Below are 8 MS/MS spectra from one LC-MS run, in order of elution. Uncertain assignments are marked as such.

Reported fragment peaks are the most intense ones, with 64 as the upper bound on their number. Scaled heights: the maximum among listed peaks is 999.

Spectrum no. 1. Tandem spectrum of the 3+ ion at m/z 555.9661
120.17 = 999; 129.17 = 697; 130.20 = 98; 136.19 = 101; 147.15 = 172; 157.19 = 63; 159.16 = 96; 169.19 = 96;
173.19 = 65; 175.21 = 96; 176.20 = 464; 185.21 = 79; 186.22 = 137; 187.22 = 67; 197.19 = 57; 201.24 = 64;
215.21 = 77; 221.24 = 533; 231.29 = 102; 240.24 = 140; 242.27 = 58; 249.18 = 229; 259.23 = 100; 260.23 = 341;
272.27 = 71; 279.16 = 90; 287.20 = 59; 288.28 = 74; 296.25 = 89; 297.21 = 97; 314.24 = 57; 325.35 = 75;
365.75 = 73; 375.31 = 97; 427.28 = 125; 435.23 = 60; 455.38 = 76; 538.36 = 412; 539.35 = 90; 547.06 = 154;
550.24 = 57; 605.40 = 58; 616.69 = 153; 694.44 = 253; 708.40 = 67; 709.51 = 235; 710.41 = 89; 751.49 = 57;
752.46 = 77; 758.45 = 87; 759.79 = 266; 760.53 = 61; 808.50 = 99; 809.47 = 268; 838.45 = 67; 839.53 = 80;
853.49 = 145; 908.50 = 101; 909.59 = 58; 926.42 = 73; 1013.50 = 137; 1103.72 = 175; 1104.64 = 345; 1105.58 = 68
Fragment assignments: 147.15 (y1); 260.23 (y2); 375.31 (y3); 538.36 (y4); 694.44 (y6); 809.47 (y7); 908.50 (y8); 1104.64 (y10); 709.51 (y13++); 249.18 (b2); 758.45 (b7); 129.17 (y1-H2O); 242.27 (y2-H2O); 288.28 (b3-H2O); 839.53 (b8-H2O); 221.24 (a2); 120.17 (imm F); 136.19 (imm Y); 539.35 (y4 isotope); 909.59 (y8 isotope); 1105.58 (y10 isotope)
Proposed peptide: FTGQKPVVN[Deamidated]GVYDLK
Estimated confidence: 0.99
Other possibilities: none

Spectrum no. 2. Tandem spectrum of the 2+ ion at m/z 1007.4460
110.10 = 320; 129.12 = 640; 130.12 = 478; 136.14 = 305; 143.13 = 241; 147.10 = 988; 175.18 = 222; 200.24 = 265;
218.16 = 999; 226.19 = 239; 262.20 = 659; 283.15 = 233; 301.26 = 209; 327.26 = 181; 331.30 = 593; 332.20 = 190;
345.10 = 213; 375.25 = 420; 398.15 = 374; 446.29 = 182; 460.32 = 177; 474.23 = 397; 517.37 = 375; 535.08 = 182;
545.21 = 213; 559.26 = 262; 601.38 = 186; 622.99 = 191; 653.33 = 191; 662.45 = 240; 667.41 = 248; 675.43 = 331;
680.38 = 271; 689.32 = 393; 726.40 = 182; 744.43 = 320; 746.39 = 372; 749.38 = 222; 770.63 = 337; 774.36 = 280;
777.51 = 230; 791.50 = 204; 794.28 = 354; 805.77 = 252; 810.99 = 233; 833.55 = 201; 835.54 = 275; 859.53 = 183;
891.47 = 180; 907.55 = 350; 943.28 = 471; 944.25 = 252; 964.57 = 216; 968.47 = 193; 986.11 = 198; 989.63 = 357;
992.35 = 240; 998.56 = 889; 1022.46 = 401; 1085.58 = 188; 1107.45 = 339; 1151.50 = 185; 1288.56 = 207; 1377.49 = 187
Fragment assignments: 147.10 (y1); 218.16 (y2); 331.30 (y3); 460.32 (y4); 517.37 (y5); 680.38 (y6); 794.28 (y7); 907.55 (y8); 1022.46 (y9); 689.32 (y11++); 835.54 (y13++); 143.13 (b2); 345.10 (b4); 474.23 (b5); 774.36 (b7); 992.35 (b8); 1107.45 (b9); 749.38 (b12++); 129.12 (y1-H2O); 200.24 (y2-H2O); 662.45 (y6-H2O); 777.51 (y7-NH3); 327.26 (b4-H2O); 446.29 (a5); 746.39 (a7); 998.56 (prec-H2O++); 110.10 (imm H); 136.14 (imm Y)
Proposed peptide: AASDEYHW[Dioxidation]DLNYGEIAK
Estimated confidence: 0.90
Other possibilities: none

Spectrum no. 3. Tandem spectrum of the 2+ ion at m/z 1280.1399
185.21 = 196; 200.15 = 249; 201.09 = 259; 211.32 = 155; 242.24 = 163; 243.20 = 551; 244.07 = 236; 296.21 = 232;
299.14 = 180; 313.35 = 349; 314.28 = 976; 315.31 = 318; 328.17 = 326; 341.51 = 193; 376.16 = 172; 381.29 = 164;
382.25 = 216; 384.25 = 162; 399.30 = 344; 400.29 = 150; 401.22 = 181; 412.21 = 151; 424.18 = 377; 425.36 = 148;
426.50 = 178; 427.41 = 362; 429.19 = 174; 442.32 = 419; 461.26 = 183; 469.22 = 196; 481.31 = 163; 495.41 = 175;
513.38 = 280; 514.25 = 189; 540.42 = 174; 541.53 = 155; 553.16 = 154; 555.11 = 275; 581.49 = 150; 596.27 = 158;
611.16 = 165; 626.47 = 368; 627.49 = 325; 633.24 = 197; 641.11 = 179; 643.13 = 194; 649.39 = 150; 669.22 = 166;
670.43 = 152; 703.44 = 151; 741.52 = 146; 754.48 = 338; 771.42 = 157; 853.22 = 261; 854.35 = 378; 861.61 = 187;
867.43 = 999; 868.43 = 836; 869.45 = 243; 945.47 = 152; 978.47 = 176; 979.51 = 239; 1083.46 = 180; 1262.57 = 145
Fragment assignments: 376.16 (y3); 633.24 (y5); 867.43 (y7); 243.20 (b2); 314.28 (b3); 427.41 (b4); 626.47 (b6); 754.48 (b7); 978.47 (y8-NH3); 296.21 (b3-H2O); 399.30 (a4)
Proposed peptide: LEALQAQVADAAFFSQPHEQTQK picked at isotope +2
Estimated confidence: 0.90
Other possibilities: none

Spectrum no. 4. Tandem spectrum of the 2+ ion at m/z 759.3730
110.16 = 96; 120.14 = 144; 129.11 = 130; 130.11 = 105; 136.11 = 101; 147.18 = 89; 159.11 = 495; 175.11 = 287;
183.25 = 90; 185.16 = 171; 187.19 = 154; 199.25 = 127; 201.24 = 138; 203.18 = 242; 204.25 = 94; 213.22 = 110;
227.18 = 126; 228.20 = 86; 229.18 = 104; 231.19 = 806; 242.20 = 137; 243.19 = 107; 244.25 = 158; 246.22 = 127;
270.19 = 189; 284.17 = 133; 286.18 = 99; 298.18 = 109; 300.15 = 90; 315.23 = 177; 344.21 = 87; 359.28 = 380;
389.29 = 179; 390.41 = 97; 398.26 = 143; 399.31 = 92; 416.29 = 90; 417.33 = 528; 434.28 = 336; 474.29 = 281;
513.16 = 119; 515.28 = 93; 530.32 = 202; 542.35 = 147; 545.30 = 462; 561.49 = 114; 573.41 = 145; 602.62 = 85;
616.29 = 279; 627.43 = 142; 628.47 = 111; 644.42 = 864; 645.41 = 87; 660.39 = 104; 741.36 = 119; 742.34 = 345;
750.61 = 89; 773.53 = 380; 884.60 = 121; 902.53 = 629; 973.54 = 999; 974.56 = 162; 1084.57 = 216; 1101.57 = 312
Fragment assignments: 175.11 (y1); 246.22 (y2); 359.28 (y3); 474.29 (y4); 573.41 (y5); 644.42 (y6); 773.53 (y7); 902.53 (y8); 973.54 (y9); 1101.57 (y10); 231.19 (b2); 417.33 (b3); 545.30 (b4); 616.29 (b5); 229.18 (y2-NH3); 627.43 (y6-NH3); 1084.57 (y10-NH3); 213.22 (b2-H2O); 203.18 (a2); 389.29 (a3); 750.61 (prec-H2O++); 120.14 (imm F); 159.11 (imm W); 645.41 (y6 isotope); 974.56 (y9 isotope)
Proposed peptide: [Delta:H(2)C(2)]-FGWQAEEAVDIAR
Estimated confidence: 0.90
Other possibilities: none

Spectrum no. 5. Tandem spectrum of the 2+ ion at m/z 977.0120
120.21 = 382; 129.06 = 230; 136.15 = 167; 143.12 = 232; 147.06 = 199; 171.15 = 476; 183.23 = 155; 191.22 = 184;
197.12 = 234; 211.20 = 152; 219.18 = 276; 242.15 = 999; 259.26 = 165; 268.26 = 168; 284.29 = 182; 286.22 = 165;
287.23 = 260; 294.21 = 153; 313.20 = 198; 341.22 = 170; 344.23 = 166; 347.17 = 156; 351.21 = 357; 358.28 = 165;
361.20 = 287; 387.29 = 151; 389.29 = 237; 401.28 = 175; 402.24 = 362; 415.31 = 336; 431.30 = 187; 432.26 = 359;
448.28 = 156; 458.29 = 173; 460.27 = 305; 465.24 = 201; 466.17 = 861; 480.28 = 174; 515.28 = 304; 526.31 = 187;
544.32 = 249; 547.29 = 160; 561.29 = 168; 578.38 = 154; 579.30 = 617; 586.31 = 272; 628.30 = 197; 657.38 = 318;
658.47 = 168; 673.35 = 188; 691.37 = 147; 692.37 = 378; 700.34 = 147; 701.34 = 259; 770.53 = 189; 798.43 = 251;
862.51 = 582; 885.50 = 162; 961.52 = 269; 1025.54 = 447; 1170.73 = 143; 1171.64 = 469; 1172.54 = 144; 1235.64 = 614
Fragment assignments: 147.06 (y1); 294.21 (y2); 351.21 (y3); 466.17 (y4); 579.30 (y5); 692.37 (y6); 862.51 (y8); 1025.54 (y9); 1235.64 (y11); 171.15 (b2); 242.15 (b3); 389.29 (b4); 460.27 (b5); 547.29 (b6); 129.06 (y1-H2O); 448.28 (y4-H2O); 561.29 (y5-H2O); 586.31 (b7-H2O); 700.34 (b8-H2O); 701.34 (b8-NH3); 798.43 (b9-NH3); 143.12 (a2); 361.20 (a4); 432.26 (a5); 120.21 (imm F); 136.15 (imm Y)
Proposed peptide: GLAFASGNPIYGLILN[Deamidated]GM[Oxidation]K
Estimated confidence: 0.98
Other possibilities: none

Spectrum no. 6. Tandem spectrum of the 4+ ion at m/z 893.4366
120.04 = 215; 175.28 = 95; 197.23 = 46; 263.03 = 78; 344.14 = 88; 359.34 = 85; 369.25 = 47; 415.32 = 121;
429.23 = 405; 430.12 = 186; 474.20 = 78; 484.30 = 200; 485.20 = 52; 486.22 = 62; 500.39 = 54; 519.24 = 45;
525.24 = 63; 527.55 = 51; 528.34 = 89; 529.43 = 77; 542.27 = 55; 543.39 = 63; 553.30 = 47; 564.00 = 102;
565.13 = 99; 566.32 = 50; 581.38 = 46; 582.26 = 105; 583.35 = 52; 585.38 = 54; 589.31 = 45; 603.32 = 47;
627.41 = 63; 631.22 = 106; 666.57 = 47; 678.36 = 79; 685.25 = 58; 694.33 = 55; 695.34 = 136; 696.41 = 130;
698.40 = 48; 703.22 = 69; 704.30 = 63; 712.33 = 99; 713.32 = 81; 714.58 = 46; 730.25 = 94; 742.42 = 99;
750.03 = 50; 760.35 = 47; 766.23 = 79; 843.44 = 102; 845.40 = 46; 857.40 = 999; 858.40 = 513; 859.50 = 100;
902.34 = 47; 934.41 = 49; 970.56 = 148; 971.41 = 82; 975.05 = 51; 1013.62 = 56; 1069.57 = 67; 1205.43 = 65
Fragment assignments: 175.28 (y1); 359.34 (y3); 474.20 (y4); 589.31 (y5); 703.22 (y6); 760.35 (y7); 857.40 (y8); 429.23 (y8++); 970.56 (y9); 1069.57 (y10); 666.57 (y12++); 543.39 (b5); 742.42 (y7-H2O); 525.24 (b5-H2O); 582.26 (b6-H2O); 695.34 (b7-H2O); 120.04 (imm F); 858.40 (y8 isotope); 971.41 (y9 isotope)
Proposed peptide: EANN[Deamidated]LGIPVFAIVDTNSDPDGVDFVIPGNDDAIR
Estimated confidence: 0.20
Other possibilities: EAN[Deamidated]NLGIPVFAIVDTNSDPDGVDFVIPGNDDAIR [0.20]
The peaks do not settle the modification site.

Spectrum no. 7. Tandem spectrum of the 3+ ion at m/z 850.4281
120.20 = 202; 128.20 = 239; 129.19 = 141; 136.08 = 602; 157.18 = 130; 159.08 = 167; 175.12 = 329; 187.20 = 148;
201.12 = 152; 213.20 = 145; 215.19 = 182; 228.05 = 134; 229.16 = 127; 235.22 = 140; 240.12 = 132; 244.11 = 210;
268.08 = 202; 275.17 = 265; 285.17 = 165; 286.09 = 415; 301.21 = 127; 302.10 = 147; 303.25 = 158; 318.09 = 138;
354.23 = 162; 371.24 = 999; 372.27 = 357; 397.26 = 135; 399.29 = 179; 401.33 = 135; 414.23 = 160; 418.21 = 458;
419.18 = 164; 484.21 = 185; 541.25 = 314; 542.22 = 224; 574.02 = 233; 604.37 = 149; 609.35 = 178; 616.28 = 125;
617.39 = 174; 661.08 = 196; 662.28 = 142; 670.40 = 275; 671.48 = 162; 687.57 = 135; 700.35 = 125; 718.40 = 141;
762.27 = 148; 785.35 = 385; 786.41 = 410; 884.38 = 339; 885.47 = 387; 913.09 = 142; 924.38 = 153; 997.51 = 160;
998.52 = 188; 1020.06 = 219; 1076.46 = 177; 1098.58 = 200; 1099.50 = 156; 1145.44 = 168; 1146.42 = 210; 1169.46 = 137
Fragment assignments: 175.12 (y1); 371.24 (y3); 484.21 (y4); 541.25 (y5); 670.40 (y6); 785.35 (y7); 884.38 (y8); 997.51 (y9); 1098.58 (y10); 1169.46 (y11); 1146.42 (b10); 609.35 (b11++); 286.09 (b2-H2O); 762.27 (a7); 136.08 (imm Y); 159.08 (imm W); 372.27 (y3 isotope); 1099.50 (y10 isotope)
Proposed peptide: [Carbamyl]-LFDWGGAENLAYATLVDEGIPVR
Estimated confidence: 0.85
Other possibilities: none

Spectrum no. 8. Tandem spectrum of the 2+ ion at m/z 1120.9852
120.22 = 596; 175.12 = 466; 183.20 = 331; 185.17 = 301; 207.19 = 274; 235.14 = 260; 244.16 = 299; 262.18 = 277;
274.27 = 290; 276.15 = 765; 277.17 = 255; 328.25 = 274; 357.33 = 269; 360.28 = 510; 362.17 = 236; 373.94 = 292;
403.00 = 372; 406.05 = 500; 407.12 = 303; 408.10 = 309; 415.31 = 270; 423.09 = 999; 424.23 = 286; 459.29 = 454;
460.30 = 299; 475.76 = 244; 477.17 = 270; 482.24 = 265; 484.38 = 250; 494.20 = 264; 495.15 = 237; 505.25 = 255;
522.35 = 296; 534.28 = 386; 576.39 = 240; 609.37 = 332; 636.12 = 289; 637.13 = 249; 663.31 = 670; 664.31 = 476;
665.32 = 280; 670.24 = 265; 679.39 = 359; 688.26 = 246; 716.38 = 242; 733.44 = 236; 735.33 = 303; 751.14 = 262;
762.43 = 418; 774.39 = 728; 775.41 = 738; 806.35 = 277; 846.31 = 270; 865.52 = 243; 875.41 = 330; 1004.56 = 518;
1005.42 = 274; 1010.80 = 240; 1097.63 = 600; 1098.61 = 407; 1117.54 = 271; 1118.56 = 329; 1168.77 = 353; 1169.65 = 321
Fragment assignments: no assignments
Proposed peptide: unassigned

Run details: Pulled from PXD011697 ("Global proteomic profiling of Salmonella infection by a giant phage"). organism=Salmonella phage SPN3US. Conditions of this sample: material: cells; medium: M9CA medium with glucose. Digestion enzyme: trypsin. Run on Orbitrap Fusion Lumos. The fragment scans are low resolution (about ±0.5 m/z).